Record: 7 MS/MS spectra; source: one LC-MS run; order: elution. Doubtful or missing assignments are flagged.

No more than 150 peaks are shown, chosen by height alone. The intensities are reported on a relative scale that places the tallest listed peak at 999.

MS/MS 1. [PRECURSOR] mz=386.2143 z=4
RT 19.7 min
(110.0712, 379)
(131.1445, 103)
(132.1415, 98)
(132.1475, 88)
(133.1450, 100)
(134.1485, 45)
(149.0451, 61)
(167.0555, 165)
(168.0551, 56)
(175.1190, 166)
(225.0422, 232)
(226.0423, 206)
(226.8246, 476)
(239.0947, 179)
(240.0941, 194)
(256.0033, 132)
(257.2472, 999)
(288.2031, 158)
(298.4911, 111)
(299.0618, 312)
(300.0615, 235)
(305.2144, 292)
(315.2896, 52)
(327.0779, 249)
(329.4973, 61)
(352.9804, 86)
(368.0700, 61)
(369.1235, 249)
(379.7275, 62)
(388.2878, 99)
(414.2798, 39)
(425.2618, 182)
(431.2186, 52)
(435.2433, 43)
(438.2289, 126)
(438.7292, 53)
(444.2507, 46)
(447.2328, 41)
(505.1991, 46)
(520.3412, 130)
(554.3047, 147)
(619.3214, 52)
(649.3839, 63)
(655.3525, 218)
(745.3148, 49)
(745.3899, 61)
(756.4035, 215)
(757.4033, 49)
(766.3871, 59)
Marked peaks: 175.1190 is y1, 288.2031 is y2, 425.2618 is y3, 554.3047 is y4, 655.3525 is y5, 756.4035 is y6, 447.2328 is y7^2, 298.4911 is y7^3, 520.3412 is b2, 649.3839 is b3, 444.2507 is b5^2, 438.2289 is y7-H2O^2, 435.2433 is b5-H2O^2, 110.0712 is immonium H, 305.2144 is whole tag, 131.1445 is reporter, 132.1415 is reporter, 132.1475 is reporter, 133.1450 is reporter, 134.1485 is reporter, 438.7292 is y7-H2O^2+i, 757.4033 is y6+i
First choice: SK[TMTpro]EHTTEHLR [0.99]
Mods: a TMTpro tag on K2
Elemental formula: C59[13C]7H109N19[15N]2O21
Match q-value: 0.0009

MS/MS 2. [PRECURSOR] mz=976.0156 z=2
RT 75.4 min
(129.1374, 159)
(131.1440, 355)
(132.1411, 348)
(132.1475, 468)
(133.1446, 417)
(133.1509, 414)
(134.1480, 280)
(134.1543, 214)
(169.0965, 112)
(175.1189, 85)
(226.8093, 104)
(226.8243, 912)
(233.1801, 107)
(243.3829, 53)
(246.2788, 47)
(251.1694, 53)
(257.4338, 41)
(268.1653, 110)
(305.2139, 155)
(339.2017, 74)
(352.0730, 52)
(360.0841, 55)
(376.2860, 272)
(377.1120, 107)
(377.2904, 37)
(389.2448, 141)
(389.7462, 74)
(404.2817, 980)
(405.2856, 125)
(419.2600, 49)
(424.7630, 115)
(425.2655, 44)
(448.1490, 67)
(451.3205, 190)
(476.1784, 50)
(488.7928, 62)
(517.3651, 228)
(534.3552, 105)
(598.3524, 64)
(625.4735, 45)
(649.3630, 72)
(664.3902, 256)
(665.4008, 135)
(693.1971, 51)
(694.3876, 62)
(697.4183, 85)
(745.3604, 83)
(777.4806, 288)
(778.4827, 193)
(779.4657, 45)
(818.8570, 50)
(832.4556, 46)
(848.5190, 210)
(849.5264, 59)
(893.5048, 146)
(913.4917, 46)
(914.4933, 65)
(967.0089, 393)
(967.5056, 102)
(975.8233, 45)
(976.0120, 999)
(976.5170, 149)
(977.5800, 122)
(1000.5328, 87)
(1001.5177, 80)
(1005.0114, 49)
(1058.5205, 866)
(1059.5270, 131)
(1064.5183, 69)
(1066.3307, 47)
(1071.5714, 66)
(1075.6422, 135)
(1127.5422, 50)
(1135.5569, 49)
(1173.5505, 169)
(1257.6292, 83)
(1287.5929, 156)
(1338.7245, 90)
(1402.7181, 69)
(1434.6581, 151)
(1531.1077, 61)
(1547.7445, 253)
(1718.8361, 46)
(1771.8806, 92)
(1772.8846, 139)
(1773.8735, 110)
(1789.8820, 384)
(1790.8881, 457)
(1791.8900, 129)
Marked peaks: 175.1189 is y1, 694.3876 is y6, 1058.5205 is y10, 1173.5505 is y11, 1287.5929 is y12, 1434.6581 is y13, 1547.7445 is y14, 404.2817 is b1, 517.3651 is b2, 893.5048 is b5, 1257.6292 is b9, 376.2860 is a1, 967.0089 is prec-H2O^2, 976.0120 is prec^2, 305.2139 is whole tag, 129.1374 is reporter, 131.1440 is reporter, 132.1411 is reporter, 132.1475 is reporter, 133.1446 is reporter, 133.1509 is reporter, 134.1480 is reporter, 134.1543 is reporter, 377.2904 is a1+i, 405.2856 is b1+i, 967.5056 is prec-H2O^2+i, 976.5170 is prec^2+i, 1059.5270 is y10+i
First choice: [TMTpro]-VLFNN[Deamidated]GSGYYVGTVR [0.99]
Mods: a TMTpro tag on the N-terminus and deamidation on N5
Elemental formula: C83[13C]7H136N20[15N]2O26
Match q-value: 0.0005

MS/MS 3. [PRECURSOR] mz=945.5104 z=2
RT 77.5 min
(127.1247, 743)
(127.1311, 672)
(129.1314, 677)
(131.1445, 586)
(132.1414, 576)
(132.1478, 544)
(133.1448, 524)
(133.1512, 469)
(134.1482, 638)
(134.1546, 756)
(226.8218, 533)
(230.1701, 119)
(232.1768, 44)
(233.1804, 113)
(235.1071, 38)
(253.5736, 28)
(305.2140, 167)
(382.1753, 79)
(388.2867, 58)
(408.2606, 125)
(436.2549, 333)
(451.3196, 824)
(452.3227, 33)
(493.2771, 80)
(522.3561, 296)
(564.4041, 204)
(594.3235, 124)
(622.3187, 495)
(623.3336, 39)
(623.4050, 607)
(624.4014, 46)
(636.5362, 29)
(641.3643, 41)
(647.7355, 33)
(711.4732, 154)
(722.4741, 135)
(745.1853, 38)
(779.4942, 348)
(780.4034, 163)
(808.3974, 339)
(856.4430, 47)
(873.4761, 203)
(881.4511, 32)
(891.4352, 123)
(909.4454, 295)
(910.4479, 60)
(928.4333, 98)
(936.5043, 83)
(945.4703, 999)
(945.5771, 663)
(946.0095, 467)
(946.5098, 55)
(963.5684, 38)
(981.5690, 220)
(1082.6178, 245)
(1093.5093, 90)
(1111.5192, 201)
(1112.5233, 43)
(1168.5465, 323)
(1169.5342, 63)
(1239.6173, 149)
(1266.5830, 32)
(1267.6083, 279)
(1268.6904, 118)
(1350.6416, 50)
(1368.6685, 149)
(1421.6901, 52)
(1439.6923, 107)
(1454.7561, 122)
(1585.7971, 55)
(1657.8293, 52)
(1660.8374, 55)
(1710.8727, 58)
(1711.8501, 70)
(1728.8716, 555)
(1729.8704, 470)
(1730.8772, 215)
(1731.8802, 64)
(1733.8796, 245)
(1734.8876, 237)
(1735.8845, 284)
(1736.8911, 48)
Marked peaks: 451.3196 is y1, 522.3561 is y2, 623.4050 is y3, 722.4741 is y4, 779.4942 is y5, 981.5690 is y6, 1082.6178 is y7, 1268.6904 is y8, 1454.7561 is y10, 436.2549 is b1, 493.2771 is b2, 622.3187 is b3, 808.3974 is b4, 909.4454 is b5, 1111.5192 is b6, 1168.5465 is b7, 1267.6083 is b8, 1368.6685 is b9, 1439.6923 is b10, 891.4352 is b5-H2O, 1093.5093 is b6-H2O, 1350.6416 is b9-H2O, 1421.6901 is b10-H2O, 408.2606 is a1, 594.3235 is a3, 780.4034 is a4, 881.4511 is a5, 1239.6173 is a8, 936.5043 is prec-H2O^2, 305.2140 is whole tag, 127.1247 is reporter, 127.1311 is reporter, 129.1314 is reporter, 131.1445 is reporter, 132.1414 is reporter, 132.1478 is reporter, 133.1448 is reporter, 133.1512 is reporter, 134.1482 is reporter, 134.1546 is reporter, 452.3227 is y1+i, 910.4479 is b5+i, 1112.5233 is b6+i
First choice: [TMTpro]-MGEWTW[Oxidation]GVTAK[TMTpro] [0.90]
Mods: a TMTpro tag on the N-terminus, oxidation on W6 and a TMTpro tag on K11
Elemental formula: C74[13C]14H134N16[15N]4O23S
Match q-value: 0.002

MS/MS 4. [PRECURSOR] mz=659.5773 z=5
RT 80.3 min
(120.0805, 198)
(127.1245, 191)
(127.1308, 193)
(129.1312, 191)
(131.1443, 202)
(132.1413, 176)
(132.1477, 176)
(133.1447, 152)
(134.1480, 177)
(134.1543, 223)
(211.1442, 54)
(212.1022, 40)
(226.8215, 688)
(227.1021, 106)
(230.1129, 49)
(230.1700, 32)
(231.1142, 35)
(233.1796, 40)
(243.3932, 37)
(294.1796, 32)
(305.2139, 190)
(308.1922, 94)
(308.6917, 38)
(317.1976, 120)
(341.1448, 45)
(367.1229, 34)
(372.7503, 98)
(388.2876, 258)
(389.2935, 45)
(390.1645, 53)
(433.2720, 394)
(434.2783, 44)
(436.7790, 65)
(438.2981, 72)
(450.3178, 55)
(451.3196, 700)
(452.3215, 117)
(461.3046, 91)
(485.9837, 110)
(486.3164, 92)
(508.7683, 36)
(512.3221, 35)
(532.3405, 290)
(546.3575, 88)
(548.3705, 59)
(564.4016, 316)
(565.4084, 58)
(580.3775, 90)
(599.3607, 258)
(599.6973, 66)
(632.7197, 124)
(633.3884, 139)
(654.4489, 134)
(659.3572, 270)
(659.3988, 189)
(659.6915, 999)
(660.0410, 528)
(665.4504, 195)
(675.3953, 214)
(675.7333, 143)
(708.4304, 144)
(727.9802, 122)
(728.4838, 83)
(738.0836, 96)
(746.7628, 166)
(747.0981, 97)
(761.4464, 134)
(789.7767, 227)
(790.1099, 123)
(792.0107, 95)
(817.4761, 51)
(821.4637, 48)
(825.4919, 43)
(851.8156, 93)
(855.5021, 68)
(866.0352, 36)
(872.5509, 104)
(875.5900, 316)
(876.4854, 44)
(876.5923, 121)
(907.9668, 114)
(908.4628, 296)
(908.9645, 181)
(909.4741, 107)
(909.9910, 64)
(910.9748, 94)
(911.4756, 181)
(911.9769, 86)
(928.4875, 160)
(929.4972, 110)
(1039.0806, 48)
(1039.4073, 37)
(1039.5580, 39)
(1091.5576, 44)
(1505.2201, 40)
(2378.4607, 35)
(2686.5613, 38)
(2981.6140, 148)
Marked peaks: 451.3196 is y1, 564.4016 is y2, 665.4504 is y3, 875.5900 is y5, 438.2981 is y5^2, 654.4489 is y6^2, 727.9802 is y7^2, 792.0107 is y8^2, 433.2720 is b1, 532.3405 is b2, 633.3884 is b3, 761.4464 is b4, 212.1022 is int GTA-H2O, 230.1129 is int GTA, 708.4304 is int QFK[TMTpro], 855.5021 is int FQFK[TMTpro], 120.0805 is immonium F, 305.2139 is whole tag, 127.1245 is reporter, 127.1308 is reporter, 129.1312 is reporter, 131.1443 is reporter, 132.1413 is reporter, 132.1477 is reporter, 133.1447 is reporter, 134.1480 is reporter, 134.1543 is reporter, 434.2783 is b1+i, 452.3215 is y1+i, 565.4084 is y2+i, 728.4838 is y7^2+i, 876.5923 is y5+i
First choice: [TMTpro]-QVTQN[Deamidated]GTATQETFQFK[TMTpro]PLTLK[TMTpro] [0.85]; anything else [0.15]
Mods: a TMTpro tag on the N-terminus, deamidation on N5, a TMTpro tag on K16 and a TMTpro tag on K21
Elemental formula: C130[13C]21H244N30[15N]6O44

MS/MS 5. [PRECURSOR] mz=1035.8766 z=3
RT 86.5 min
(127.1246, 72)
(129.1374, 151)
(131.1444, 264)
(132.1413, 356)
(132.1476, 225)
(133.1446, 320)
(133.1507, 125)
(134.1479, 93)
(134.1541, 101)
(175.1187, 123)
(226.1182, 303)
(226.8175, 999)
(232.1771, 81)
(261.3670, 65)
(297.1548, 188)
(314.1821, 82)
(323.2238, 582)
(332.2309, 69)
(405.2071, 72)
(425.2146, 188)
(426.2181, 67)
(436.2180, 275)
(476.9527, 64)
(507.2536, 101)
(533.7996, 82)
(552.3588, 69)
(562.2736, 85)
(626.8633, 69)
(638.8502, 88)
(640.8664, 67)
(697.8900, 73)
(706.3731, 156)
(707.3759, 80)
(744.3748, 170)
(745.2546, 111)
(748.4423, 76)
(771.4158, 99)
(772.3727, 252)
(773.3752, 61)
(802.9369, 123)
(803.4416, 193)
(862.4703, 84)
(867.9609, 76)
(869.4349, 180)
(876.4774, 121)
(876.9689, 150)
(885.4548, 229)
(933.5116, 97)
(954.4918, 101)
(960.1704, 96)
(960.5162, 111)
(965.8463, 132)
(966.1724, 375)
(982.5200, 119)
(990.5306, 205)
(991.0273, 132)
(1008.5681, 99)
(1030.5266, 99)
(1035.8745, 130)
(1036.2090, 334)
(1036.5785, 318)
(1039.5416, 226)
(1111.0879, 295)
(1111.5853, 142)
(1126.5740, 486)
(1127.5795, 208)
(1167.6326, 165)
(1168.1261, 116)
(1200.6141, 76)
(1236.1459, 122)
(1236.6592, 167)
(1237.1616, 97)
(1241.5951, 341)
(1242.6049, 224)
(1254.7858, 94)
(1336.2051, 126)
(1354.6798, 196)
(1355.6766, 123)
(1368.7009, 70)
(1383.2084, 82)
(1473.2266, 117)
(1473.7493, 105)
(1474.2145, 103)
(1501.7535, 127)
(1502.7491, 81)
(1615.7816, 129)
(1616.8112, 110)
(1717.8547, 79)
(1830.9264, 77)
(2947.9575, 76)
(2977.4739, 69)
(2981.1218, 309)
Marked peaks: 175.1187 is y1, 405.2071 is y3, 706.3731 is y6, 869.4349 is y7, 982.5200 is y8, 1039.5416 is y9, 1126.5740 is y10, 1241.5951 is y11, 1354.6798 is y12, 1501.7535 is y13, 1615.7816 is y14, 638.8502 is b9^2, 802.9369 is b12^2, 876.4774 is b13^2, 990.5306 is b15^2, 1200.6141 is b19^2, 867.9609 is b13-NH3^2, 1035.8745 is prec^3, 297.1548 is int PQA, 127.1246 is reporter, 129.1374 is reporter, 131.1444 is reporter, 132.1413 is reporter, 132.1476 is reporter, 133.1446 is reporter, 133.1507 is reporter, 134.1479 is reporter, 134.1541 is reporter, 707.3759 is y6+i, 803.4416 is b12^2+i, 991.0273 is b15^2+i, 1036.2090 is prec^3+i, 1127.5795 is y10+i, 1242.6049 is y11+i, 1355.6766 is y12+i, 1502.7491 is y13+i
First choice: [TMTpro]-QVPQAQ[Ammonia-loss]HISLTNFLDSGLYTSLTER [0.25]; [TMTpro]-Q[Ammonia-loss]VPQAQHISLTNFLDSGLYTSLTER [0.25]; [TMTpro]-QVPQ[Ammonia-loss]AQHISLTNFLDSGLYTSLTER [0.25]; anything else [0.25]

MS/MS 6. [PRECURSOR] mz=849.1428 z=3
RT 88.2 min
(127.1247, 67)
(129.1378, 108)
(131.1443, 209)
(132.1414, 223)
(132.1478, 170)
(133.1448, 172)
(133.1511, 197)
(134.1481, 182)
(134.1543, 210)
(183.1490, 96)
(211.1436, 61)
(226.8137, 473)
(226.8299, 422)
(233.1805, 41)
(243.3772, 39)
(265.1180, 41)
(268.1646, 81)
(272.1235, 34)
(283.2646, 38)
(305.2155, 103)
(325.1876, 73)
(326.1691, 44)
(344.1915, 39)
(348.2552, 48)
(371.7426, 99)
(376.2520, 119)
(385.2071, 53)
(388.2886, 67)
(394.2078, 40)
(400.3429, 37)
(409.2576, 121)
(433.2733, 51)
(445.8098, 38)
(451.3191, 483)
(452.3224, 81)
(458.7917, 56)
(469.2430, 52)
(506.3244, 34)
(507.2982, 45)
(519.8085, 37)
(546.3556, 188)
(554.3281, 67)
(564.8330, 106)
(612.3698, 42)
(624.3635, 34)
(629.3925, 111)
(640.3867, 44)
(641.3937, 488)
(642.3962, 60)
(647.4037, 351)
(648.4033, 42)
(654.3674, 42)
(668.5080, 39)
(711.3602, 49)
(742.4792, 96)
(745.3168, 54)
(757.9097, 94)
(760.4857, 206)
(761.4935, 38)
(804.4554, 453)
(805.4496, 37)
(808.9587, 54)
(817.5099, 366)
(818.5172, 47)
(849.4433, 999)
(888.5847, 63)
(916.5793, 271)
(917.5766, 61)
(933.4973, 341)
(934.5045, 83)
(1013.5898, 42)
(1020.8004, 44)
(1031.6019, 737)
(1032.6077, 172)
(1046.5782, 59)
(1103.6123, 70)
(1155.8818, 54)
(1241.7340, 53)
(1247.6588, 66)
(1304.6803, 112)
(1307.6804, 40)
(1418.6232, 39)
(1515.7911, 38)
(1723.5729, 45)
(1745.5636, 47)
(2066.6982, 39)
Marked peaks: 451.3191 is y1, 641.3937 is y2, 804.4554 is y3, 933.4973 is y4, 1046.5782 is y5, 1103.6123 is y6, 1247.6588 is y8, 1304.6803 is y9, 757.9097 is y11^2, 376.2520 is b1, 433.2733 is b2, 546.3556 is b3, 647.4037 is b4, 760.4857 is b5, 817.5099 is b6, 916.5793 is b7, 1031.6019 is b8, 1241.7340 is b10, 624.3635 is y2-NH3, 629.3925 is b4-H2O, 742.4792 is b5-H2O, 1013.5898 is b8-H2O, 348.2552 is a1, 888.5847 is a7, 183.1490 is int PL-CO, 211.1436 is int PL, 268.1646 is int PLG, 272.1235 is int GVD, 325.1876 is int PLGG, 326.1691 is int DPL, 385.2071 is int LGVD, 469.2430 is int PLGGSG, 305.2155 is whole tag, 127.1247 is reporter, 129.1378 is reporter, 131.1443 is reporter, 132.1414 is reporter, 132.1478 is reporter, 133.1448 is reporter, 133.1511 is reporter, 134.1481 is reporter, 134.1543 is reporter, 452.3224 is y1+i, 642.3962 is y2+i, 648.4033 is b4+i, 761.4935 is b5+i, 818.5172 is b6+i, 917.5766 is b7+i, 934.5045 is y4+i, 1032.6077 is b8+i
First choice: [TMTpro]-AGLTLGVDPLGGSGIEYW[Trp->Kynurenin]K[TMTpro] [0.90]
Mods: a TMTpro tag on the N-terminus, oxidation to kynurenine on W18 and a TMTpro tag on K19
Elemental formula: C104[13C]14H187N23[15N]4O34
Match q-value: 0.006

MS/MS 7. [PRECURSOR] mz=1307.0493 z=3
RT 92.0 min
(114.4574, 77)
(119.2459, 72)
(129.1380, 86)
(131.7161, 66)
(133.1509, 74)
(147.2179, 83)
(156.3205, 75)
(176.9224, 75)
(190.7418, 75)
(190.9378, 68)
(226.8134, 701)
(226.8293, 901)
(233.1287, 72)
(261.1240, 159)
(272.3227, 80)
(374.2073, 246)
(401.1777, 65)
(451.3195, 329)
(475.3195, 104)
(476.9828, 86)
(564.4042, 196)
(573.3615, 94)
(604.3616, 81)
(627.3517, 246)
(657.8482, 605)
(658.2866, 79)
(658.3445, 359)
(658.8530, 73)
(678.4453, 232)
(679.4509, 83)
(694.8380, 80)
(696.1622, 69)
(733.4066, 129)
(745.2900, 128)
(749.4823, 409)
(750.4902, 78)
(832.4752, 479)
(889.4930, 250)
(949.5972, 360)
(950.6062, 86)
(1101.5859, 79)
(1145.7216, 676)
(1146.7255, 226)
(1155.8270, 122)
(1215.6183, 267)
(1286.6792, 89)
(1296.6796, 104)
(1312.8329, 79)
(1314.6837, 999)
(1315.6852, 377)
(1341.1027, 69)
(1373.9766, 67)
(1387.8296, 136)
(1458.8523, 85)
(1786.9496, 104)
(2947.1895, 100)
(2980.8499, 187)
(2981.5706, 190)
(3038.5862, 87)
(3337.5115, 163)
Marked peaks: 451.3195 is y1, 564.4042 is y2, 678.4453 is y3, 749.4823 is y4, 949.5972 is y6, 1145.7216 is y8, 573.3615 is y8^2, 1387.8296 is y11, 1458.8523 is y12, 475.3195 is b2, 604.3616 is b3, 733.4066 is b4, 832.4752 is b5, 889.4930 is b6, 1215.6183 is b9, 1314.6837 is b10, 1786.9496 is b14, 1296.6796 is b10-H2O, 233.1287 is int PY-CO, 261.1240 is int PY, 374.2073 is int PYI, 129.1380 is reporter, 133.1509 is reporter, 679.4509 is y3+i, 750.4902 is y4+i, 950.6062 is y6+i, 1146.7255 is y8+i, 1315.6852 is b10+i
First choice: [TMTpro]-GIEEVGPN[Deamidated]NVPYIVATITSNSAGGQPVSLANLK[TMTpro] [0.85]; [TMTpro]-GIEEVGPNN[Deamidated]VPYIVATITSNSAGGQPVSLANLK[TMTpro] [0.10]
Mods: a TMTpro tag on the N-terminus, deamidation on N8 and a TMTpro tag on K33
Elemental formula: C161[13C]14H286N40[15N]4O56
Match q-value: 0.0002

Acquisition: Cleavage enzyme: trypsin. Instrument for these spectra: Orbitrap Fusion Lumos.